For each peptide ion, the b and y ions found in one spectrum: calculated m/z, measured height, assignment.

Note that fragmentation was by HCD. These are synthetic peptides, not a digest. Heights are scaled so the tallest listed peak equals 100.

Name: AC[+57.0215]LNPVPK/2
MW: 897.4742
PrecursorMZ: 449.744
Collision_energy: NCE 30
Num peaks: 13
147.113 9 y1
232.075 44 b2
244.166 100 y2
343.234 3 y3
345.159 5 b3
414.226 13 y7²⁺
440.287 25 y4
459.202 6 b4
554.330 25 y5
556.255 3 b5
655.323 3 b6
667.414 50 y6
827.444 7 y7

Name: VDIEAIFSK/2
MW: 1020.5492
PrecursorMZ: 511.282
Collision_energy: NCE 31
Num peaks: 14
147.113 8 y1
215.103 60 b2
234.145 28 y2
328.187 10 b3
381.213 67 y3
404.234 8 y7²⁺
457.229 2 b4
494.297 19 y4
528.266 6 b5
565.334 63 y5
641.350 1 b6
694.377 86 y6
807.461 100 y7
922.488 100 y8

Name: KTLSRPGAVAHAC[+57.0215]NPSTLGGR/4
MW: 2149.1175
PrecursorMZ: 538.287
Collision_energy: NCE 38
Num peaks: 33
175.119 12 y1
230.150 2 b2
232.140 3 y2
289.162 31 y3
344.193 11 y7²⁺
373.552 7 b11³⁺
397.232 3 b12³⁺
402.246 23 y4
406.243 2 b8²⁺
455.777 4 b9²⁺
488.589 3 b14³⁺
491.296 18 b10²⁺
503.294 42 y5
559.825 18 b11²⁺
585.278 6 y11²⁺
590.326 41 y6
595.344 10 b12²⁺
603.304 3 y18³⁺
640.999 6 y19³⁺
659.343 3 b20³⁺
674.681 12 y20³⁺
675.359 12 b13²⁺
687.378 100 y7
732.380 10 b14²⁺
782.886 3 y16²⁺
801.421 27 y8
811.478 2 b8
904.453 1 y18²⁺
910.547 2 b9
961.452 22 y9
981.584 13 b10
1032.489 20 y10
1169.548 2 y11

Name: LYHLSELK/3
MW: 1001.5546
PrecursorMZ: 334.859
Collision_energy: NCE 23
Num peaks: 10
147.113 24 y1
260.197 32 y2
264.152 2 b4²⁺
277.155 7 b2
307.668 17 b5²⁺
414.214 11 b3
445.243 100 y7²⁺
476.271 45 y4
614.330 18 b5
743.372 7 b6

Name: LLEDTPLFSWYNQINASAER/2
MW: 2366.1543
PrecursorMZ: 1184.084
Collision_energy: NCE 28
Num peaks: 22
175.119 10 y1
227.175 26 b2
304.162 12 y2
375.199 8 y3
462.231 28 y4
533.268 12 y5
572.293 32 b5
647.311 62 y6
760.395 28 y7
782.429 14 b7
888.453 18 y8
898.442 78 y15²⁺
929.498 20 b8
948.966 14 y16²⁺
1002.496 42 y9
1016.530 10 b9
1165.560 58 y10
1351.639 48 y11
1438.671 100 y12
1585.739 40 y13
1698.823 12 y14
1795.876 66 y15

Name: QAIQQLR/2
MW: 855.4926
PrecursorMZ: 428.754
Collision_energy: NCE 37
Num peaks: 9
175.119 57 y1
200.103 11 b2
288.203 23 y2
313.187 7 b3
416.262 44 y3
441.246 2 b4
544.320 100 y4
657.404 76 y5
728.441 25 y6

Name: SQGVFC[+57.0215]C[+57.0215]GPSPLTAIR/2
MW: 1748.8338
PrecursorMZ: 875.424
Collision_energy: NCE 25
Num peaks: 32
175.119 27 y1
216.098 33 b2
273.119 44 b3
288.203 14 y2
359.240 21 y3
372.188 48 b4
460.288 27 y4
519.256 19 b5
536.284 6 y10²⁺
573.372 3 y5
616.300 16 y11²⁺
670.425 46 y6
679.287 11 b6
689.834 32 y12²⁺
739.368 6 y13²⁺
757.457 5 y7
767.879 45 y14²⁺
831.908 6 y15²⁺
839.317 12 b7
854.509 53 y8
896.339 9 b8
911.531 76 y9
1071.562 64 y10
1080.424 11 b10
1231.592 77 y11
1290.561 8 b12
1378.661 100 y12
1391.608 5 b13
1462.645 3 b14
1477.729 5 y13
1534.750 19 y14
1575.729 8 b15

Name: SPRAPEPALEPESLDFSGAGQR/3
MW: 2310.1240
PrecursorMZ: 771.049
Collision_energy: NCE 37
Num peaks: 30
175.119 22 y1
185.092 2 b2
303.178 4 y2
319.666 4 b6²⁺
341.193 12 b3
360.199 12 y3
368.193 23 b7²⁺
403.711 18 b8²⁺
412.230 16 b4
431.236 6 y4
460.253 7 b9²⁺
488.258 30 y5
509.283 4 b5
524.775 5 b10²⁺
575.290 48 y6
632.302 7 y12²⁺
638.326 76 b6
722.358 100 y7
735.378 5 b7
806.416 92 b8
837.385 68 y8
919.500 33 b9
950.469 22 y9
1037.501 61 y10
1048.542 74 b10
1166.544 20 y11
1263.596 75 y12
1274.638 3 b12
1392.639 6 y13
1505.723 1 y14

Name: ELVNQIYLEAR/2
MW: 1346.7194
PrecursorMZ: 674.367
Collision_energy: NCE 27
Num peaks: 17
175.119 11 y1
243.134 62 b2
246.156 18 y2
342.202 9 b3
375.199 21 y3
446.748 4 y7²⁺
456.245 7 b4
488.283 26 y4
503.769 8 y8²⁺
553.304 9 y9²⁺
584.304 7 b5
651.346 100 y5
697.388 5 b6
764.430 56 y6
892.489 36 y7
1006.532 83 y8
1105.600 32 y9

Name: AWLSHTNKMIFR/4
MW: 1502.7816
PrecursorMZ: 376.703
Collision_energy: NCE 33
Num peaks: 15
175.119 55 y1
258.124 15 b2
322.187 58 y2
349.524 9 y8³⁺
378.534 4 y9³⁺
435.271 100 y3
455.252 8 y7²⁺
523.782 22 y8²⁺
566.312 70 y4
567.298 43 y9²⁺
623.840 8 y10²⁺
694.407 12 y5
808.450 27 y6
909.497 46 y7
1046.556 3 y8

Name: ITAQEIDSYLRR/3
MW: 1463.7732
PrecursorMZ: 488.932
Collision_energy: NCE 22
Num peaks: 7
215.139 21 b2
347.703 4 y5²⁺
461.759 3 y7²⁺
526.280 8 y8²⁺
590.309 13 y9²⁺
625.828 100 y10²⁺
676.352 63 y11²⁺

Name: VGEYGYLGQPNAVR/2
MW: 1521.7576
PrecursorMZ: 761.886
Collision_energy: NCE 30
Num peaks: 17
157.097 14 b2
175.119 9 y1
274.187 4 y2
286.140 26 b3
449.203 5 b4
506.225 6 b5
556.320 59 y5
619.320 5 y11²⁺
669.288 8 b6
684.379 16 y6
741.400 100 y7
782.372 5 b7
854.484 63 y8
967.452 3 b9
1017.548 24 y9
1074.569 59 y10
1237.632 15 y11

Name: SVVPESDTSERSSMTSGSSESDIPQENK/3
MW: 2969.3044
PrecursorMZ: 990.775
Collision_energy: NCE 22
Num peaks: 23
187.108 31 b2
261.156 3 y2
286.176 18 b3
383.229 1 b4
615.310 32 y5
728.394 6 y6
869.383 3 b17²⁺
912.899 2 b18²⁺
930.453 7 y8
1020.937 2 b20²⁺
1059.495 2 y9
1078.474 2 y20²⁺
1121.966 6 b22²⁺
1128.998 2 y21²⁺
1146.527 3 y10
1178.508 9 b23²⁺
1186.511 2 y22²⁺
1230.027 8 y23²⁺
1290.581 3 y12
1294.549 3 y24²⁺
1343.075 100 y25²⁺
1377.613 2 y13
1392.609 10 y26²⁺